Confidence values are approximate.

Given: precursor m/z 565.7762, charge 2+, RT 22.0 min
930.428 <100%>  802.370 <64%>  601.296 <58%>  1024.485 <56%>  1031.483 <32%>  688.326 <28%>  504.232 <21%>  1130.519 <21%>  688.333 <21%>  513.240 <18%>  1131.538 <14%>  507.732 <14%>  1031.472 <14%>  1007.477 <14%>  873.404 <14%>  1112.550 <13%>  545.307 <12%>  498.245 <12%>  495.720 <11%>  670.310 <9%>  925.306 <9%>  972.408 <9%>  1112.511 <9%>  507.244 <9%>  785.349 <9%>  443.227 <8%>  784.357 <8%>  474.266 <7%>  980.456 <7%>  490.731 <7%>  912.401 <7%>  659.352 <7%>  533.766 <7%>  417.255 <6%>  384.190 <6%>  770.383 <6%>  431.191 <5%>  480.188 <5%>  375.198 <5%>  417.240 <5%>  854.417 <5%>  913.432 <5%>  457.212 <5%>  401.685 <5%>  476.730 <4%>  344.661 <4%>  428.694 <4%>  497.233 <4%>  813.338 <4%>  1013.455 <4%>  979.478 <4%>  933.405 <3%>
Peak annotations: 375.198 [y3 +EAR] | 504.232 [y4 +E] | 601.296 [y5 +P] | 688.326 [y6 +S] | 344.661 [y6++] | 802.370 [y7 +N] | 401.685 [y7++] | 873.404 [y8 +A] | 930.428 [y9 +G] | 1031.472 [y10 +T] | 443.227 [b5] | 670.310 [y6-H2O] | 784.357 [y7-H2O] | 785.349 [y7-NH3] | 428.694 [y8-NH3++] | 912.401 [y9-H2O] | 457.212 [y9-NH3++] | 1013.455 [y10-H2O] | 507.244 [y10-H2O++] | 507.732 [y10-NH3++] | 513.240 [b6-NH3]
Proposed peptide: VTGANSPEEAR
Match confidence: 99%
Other contenders: none close
Modified residues: none
Chemical formula: C45H75N15O19
Share of listed intensity explained: 55%
Precursor neutral mass: 1129.538 Da

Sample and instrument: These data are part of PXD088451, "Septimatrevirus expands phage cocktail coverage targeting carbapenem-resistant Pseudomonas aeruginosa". Peptides were generated by digestion with trypsin. The data come from timsTOF HT.